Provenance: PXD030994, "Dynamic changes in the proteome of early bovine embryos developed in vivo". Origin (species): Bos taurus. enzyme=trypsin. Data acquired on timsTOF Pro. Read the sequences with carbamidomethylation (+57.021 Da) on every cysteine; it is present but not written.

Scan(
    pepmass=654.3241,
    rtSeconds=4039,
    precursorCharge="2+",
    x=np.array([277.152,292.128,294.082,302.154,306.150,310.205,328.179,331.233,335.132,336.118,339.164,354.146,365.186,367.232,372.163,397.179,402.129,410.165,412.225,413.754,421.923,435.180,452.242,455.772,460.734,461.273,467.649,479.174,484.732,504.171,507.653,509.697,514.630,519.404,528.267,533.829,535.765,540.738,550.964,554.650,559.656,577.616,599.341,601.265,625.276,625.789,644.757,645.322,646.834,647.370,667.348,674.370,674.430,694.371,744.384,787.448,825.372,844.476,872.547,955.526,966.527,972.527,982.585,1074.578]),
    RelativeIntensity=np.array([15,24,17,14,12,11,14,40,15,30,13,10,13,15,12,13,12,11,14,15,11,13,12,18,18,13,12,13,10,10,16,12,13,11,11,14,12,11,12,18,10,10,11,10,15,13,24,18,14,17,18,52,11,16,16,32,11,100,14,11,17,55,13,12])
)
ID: DGYQGLVDELAK 90%
Modified residues: none
Elemental formula: C57H90N14O21
Error: -5.2 ppm
Matched intensity: 31%
Protein: IQ motif containing GTPase activating protein 3 (IQGAP3, A0AAF6DLK2)
Taxon: Bos taurus
Observed mass: 1306.634 Da
Assignments: y3+ 331.233; y6+ 674.370; y7+ 787.448; y8+ 844.476; y9+ 972.527; b3+ 336.118; b5-NH3+ 504.171; parent-H2O++ 645.322